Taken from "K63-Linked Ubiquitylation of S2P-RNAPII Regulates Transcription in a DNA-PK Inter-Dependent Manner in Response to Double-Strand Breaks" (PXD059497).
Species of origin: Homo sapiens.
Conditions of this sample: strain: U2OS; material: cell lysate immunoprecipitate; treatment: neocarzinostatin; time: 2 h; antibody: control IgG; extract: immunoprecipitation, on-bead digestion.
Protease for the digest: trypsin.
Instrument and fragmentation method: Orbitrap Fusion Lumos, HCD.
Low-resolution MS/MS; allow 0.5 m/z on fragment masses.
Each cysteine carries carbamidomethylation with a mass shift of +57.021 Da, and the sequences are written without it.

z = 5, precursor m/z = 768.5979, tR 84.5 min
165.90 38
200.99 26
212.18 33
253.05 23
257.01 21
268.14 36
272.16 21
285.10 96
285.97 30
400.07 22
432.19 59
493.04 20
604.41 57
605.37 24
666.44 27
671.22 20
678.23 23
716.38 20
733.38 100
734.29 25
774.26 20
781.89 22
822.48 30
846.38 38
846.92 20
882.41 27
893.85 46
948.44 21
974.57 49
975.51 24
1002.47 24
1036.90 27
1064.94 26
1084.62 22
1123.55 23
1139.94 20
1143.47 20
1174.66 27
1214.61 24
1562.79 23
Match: FHFSQSLTVIHDFLFSLKESPEKFQIEANFPR [0.99]
Mods: none | Molecular formula: C181H264N44O49 | Calculated mass: 3837.9519 Da | Error: +0.3 ppm | Taxon: Homo sapiens | Observed mass: 3837.953 Da
Labelled peaks: y2 at 272.16 | b2 at 285.10 | b3 at 432.19 | y5 at 604.41 | y5 isotope at 605.37 | b6-H2O or y6-NH3 at 716.38 | y6 at 733.38 | y13^2 at 781.89 | y7 at 846.38 | y14^2 at 846.92 | y22^3 at 893.85 | b8 at 948.44 | y8 at 974.57 | y8 isotope at 975.51 | y27^3 at 1064.94 | y20^2 at 1214.61 | y13 at 1562.79